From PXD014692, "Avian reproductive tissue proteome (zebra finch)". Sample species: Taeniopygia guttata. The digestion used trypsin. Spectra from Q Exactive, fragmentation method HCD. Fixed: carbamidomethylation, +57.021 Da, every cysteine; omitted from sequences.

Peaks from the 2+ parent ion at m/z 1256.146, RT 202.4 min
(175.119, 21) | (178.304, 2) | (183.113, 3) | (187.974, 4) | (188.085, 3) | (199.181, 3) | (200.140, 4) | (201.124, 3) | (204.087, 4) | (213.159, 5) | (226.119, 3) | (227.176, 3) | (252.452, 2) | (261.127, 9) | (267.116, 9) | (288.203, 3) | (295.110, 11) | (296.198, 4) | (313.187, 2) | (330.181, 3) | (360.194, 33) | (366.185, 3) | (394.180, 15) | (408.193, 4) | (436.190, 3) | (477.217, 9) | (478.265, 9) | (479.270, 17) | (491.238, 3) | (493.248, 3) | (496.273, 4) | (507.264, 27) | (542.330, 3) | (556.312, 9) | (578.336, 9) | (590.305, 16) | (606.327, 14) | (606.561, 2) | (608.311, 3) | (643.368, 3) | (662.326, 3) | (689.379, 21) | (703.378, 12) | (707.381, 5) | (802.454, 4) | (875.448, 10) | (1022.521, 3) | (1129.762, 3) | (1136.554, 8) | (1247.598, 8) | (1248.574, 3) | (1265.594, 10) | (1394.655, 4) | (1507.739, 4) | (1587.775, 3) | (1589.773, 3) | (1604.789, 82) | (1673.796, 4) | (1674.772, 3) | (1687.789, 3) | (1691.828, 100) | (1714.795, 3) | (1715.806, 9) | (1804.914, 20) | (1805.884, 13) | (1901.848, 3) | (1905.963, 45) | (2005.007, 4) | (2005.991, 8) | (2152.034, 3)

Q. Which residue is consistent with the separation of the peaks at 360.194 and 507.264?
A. Gap 147.070: phenylalanine (F), residue mass 147.068.

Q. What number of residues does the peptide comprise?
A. 22 residues long.

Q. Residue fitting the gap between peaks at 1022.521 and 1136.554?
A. The two peaks differ by 114.033; this matches asparagine (N), residue mass 114.043.

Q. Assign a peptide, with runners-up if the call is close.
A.
- VLM(+15.99)FVTISPLEENFGESLNSLR (99%)

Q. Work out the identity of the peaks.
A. 175.119 y_1 | 183.113 VT-H2O internal | 201.124 VT internal | 213.159 b_2 | 261.127 LM(+15.99) internal | 267.116 M(+15.99)F-CO internal | 288.203 y_2 | 295.110 M(+15.99)F internal | 296.198 b_3-CH4SO | 360.194 b_3 | 394.180 M(+15.99)FV internal | 408.193 LM(+15.99)F internal | 479.270 a_4 | 507.264 b_4 | 542.330 b_5-CH4SO | 578.336 a_5 | 606.327 b_5 | 689.379 b_6-H2O | 707.381 b_6 | 802.454 b_7-H2O | 875.448 y_8 | 1022.521 y_9 | 1136.554 y_10 | 1247.598 y_11-H2O | 1248.574 y_11-NH3 | 1265.594 y_11 | 1394.655 y_12 | 1507.739 y_13 | 1587.775 y_14-NH3 | 1604.789 y_14 | 1673.796 y_15-H2O | 1674.772 y_15-NH3 | 1691.828 y_15 | 1804.914 y_16 | 1805.884 b_16-NH3 | 1905.963 y_17 | 2005.007 y_18 | 2005.991 b_18-NH3

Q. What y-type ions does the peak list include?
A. y1, y2, y8, y9, y10, y11, y12, y13, y14, y15, y16, y17 and y18.

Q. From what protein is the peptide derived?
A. Kinesin-like protein (KIFC1, A0A674H0V3), residues 589 to 610.